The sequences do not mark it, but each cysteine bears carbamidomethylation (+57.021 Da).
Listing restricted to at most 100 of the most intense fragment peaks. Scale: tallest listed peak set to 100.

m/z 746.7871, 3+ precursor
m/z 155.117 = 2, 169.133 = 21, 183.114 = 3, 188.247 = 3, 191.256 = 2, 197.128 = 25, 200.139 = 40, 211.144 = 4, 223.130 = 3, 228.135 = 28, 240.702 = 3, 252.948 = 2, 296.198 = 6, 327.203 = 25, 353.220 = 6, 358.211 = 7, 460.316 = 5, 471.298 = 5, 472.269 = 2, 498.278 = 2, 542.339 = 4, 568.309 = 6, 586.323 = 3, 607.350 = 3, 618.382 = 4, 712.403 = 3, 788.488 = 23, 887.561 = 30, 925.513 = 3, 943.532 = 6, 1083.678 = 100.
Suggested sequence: NLVTSAPLFIVPVVGISATLVK, probability 0.90
Formula: C106H180N24O28
Theoretical neutral mass: 2237.3399 Da
Precursor mass error: -0.2 ppm
Bonds covered: 9 of 21
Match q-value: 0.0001
Protein match: Zinc-ribbon domain-containing protein (NVIE_018880, A0A060HRI8)
Location: 88-109
Measured neutral mass: 2237.339 Da
Residues the ladder does not order: N1-L2, T4-A6, P7-F9, I10-V11, P12-V13, G15-I16, S17-A18, T19-K22
Interpreted peaks: 169.133: internal-VP-28, 197.128: internal-VP, 200.139: a(2), 211.144: internal-PL, 228.135: b(2), 296.198: internal-VPV, 327.203: b(3), 353.220: internal-PVVG, 358.211: internal-PLF, 460.316: y(4), 471.298: internal-PLFI, 542.339: y(11)^2, 568.309: b(6)-18, 586.323: b(6), 618.382: y(6), 788.488: y(8), 887.561: y(9), 925.513: b(9)-18, 943.532: b(9), 1083.678: y(11)

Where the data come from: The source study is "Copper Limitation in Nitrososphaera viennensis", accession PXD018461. The material is from Nitrososphaera viennensis EN76. Enzyme used for proteolysis: trypsin. The experiment used Q Exactive Plus as its mass spectrometer. Note that fragments of known charge are reported as if singly charged.